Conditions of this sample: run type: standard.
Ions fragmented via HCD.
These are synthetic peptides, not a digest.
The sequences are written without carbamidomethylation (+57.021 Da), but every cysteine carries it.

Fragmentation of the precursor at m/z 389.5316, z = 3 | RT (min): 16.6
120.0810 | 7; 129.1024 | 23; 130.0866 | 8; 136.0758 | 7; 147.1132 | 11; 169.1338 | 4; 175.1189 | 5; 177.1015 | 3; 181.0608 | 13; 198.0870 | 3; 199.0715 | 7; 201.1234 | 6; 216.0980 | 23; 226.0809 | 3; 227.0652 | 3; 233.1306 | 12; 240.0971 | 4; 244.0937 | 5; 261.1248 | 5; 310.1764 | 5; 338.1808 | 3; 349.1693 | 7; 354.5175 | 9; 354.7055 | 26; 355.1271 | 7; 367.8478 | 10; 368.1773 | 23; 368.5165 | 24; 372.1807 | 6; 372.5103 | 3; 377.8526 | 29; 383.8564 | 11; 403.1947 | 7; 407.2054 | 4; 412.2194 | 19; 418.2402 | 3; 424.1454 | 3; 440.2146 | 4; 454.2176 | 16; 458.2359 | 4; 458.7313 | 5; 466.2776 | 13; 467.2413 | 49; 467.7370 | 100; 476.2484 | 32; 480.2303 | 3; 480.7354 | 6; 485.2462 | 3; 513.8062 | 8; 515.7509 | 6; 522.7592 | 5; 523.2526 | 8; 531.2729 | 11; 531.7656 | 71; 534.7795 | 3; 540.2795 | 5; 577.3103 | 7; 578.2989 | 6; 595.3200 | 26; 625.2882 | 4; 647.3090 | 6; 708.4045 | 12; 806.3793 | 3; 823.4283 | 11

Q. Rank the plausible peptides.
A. SQQDIERYK
ID confidence: 0.99

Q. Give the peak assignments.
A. 467.7370 y7-NH3++; 531.7656 y8-NH3++; 467.2413 y7-H2O++; 476.2484 y7++; 354.7055 y5++; 595.3200 y4; 216.0980 b2; 129.1024 y1-H2O; 412.2194 y6++; 466.2776 y3; 708.4045 y5; 147.1132 y1; 823.4283 y6; 383.8564 prec-NH3+++; 531.2729 y8-H2O++; 130.0866 y1-NH3; 577.3103 y4-H2O; 199.0715 b2-NH3; 136.0758 imm. Y; 578.2989 y4-NH3; 540.2795 y8++; 310.1764 y2; 244.0937 internal-QD; 198.0870 b2-H2O

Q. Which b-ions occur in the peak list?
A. b2.

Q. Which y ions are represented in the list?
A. y1, y2, y3, y4, y5, y6, y7 and y8.